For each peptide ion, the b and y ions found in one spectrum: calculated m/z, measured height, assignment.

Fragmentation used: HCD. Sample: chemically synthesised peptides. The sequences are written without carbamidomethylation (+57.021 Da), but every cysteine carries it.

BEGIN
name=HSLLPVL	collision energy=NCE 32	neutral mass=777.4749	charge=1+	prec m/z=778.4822
    m/z (Th)       Height          ion
======================================
     225.098           51           b2
     231.170            3           y2
     328.223           23           y3
     338.182           72           b3
     441.307            8           y4
     451.266          100           b4
     548.319            4           b5
     647.388            8           b6
END

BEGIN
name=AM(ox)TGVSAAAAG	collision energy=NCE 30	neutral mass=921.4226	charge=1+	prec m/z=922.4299
    m/z (Th)       Height          ion
======================================
     218.114            7           y3
     219.080           47           b2
     289.151            8           y4
     320.127           38           b3
     377.149           65           b4
     447.220           19           y6
     476.217          100           b5
     563.249           48           b6
     634.286           64           b7
     704.357           10           y9
     705.324           81           b8
     776.361           67           b9
     847.398           23          b10
END

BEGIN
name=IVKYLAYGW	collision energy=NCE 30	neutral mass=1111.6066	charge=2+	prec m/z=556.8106
    m/z (Th)       Height          ion
======================================
     205.097           58           y1
     213.160           22           b2
     262.119          100           y2
     341.255            4           b3
     425.182           15           y3
     496.219            6           y4
     504.318           10           b4
     609.303            3           y5
     617.402            8           b5
     688.439           17           b6
     772.366            3           y6
     851.503           14           b7
     900.461           64           y7
     908.524           11           b8
     999.530           15           y8
END

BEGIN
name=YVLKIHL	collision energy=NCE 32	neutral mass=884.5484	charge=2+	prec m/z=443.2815
    m/z (Th)       Height          ion
======================================
     132.102          100           y1
     263.139           23           b2
     269.161           84           y2
     361.750           10         y6++
     377.734            5         b6++
     382.245           22           y3
     510.340           27           y4
     623.424           57           y5
     722.492           18           y6
     754.461           19           b6
END

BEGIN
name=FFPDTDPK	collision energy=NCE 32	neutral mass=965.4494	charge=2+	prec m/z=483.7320
    m/z (Th)       Height          ion
======================================
     147.113            6           y1
     244.166          100           y2
     295.144            8           b2
     336.664            3         y6++
     359.193            2           y3
     460.240           13           y4
     575.267            4           y5
     672.320           65           y6
     819.388            2           y7
END

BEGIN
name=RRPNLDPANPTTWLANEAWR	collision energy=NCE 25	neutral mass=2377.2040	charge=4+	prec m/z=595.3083
    m/z (Th)       Height          ion
======================================
     175.119            9           y1
     338.164            2         y5++
     361.198           10           y2
     376.712           14         b6++
     410.262            3           b3
     411.555            4       b11+++
     425.238            3         b7++
     430.225            5         y7++
     432.235           12           y3
     460.757            8         b8++
     517.778           73         b9++
     523.264            6         y8++
     544.958            3       b14+++
     561.278           12           y4
     568.637            4       b15+++
     573.788            2         y9++
     616.828           20        b11++
     649.666           10       b17+++
     667.352           62        b12++
     672.838            2        y11++
     675.321           38           y5
     746.358          100           y6
     752.416           24           b6
     760.392           67        b13++
     816.934           13        b14++
     852.452            5        b15++
     859.442           34           y7
     909.474            5        b16++
    1045.521           21           y8
    1146.569           22           y9
END

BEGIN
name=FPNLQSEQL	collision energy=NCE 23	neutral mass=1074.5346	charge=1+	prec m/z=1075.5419
    m/z (Th)       Height          ion
======================================
     245.128            3           b2
     260.160            3           y2
     359.171            6           b3
     472.255           18           b4
     476.235            3           y4
     600.314           88           b5
     604.294           23           y5
     687.346           33           b6
     717.378           16           y6
     816.389           87           b7
     831.421           16           y7
     928.473           16           y8
     944.447          100           b8
END